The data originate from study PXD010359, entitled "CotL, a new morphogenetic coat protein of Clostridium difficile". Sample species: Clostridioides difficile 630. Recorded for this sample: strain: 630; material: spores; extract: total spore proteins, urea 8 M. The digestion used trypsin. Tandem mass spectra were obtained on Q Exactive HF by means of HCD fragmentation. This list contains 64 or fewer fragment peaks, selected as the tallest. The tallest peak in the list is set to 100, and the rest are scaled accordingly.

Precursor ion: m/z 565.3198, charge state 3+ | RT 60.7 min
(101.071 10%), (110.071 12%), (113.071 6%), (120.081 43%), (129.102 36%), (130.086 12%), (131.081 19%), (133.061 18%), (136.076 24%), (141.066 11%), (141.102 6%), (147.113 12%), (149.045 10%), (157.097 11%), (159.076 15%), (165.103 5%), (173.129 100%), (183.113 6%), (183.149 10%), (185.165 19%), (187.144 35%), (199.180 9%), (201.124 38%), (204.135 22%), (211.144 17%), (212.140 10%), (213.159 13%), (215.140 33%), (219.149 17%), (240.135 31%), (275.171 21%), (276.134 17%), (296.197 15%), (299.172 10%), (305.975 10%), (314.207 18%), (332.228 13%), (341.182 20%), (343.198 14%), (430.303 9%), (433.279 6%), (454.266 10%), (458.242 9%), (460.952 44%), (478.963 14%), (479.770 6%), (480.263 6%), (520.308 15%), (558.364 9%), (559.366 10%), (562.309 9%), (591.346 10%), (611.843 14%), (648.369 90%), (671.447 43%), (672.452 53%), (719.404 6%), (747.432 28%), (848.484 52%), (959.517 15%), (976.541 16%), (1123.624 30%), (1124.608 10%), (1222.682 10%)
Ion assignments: {"imm. Q": 101.071, "imm. F": 120.081, "y1-18": 129.102, "y1-17": 130.086, "a2": 131.081, "b2-18": 141.066, "y1": 147.113, "b2": 159.076, "b3-18": 240.135, "int VTI-18": 296.197, "int VTI": 314.207, "y2": 332.228, "b4-18": 341.182, "y3": 433.279, "b5-18": 454.266, "y9-18^2+": 479.770, "y9-17^2+": 480.263, "y4": 520.308, "y10^2+": 562.309, "y5": 591.346, "y11^2+": 611.843, "y6": 648.369, "y7": 747.432, "y8": 848.484, "y9-17": 959.517, "y9": 976.541, "y10": 1123.624, "y11": 1222.682}
Proposed peptide: GTVTIVFQTVGASTK[Carbamidomethyl]K (medium, 75%) or none of these (very low, 25%)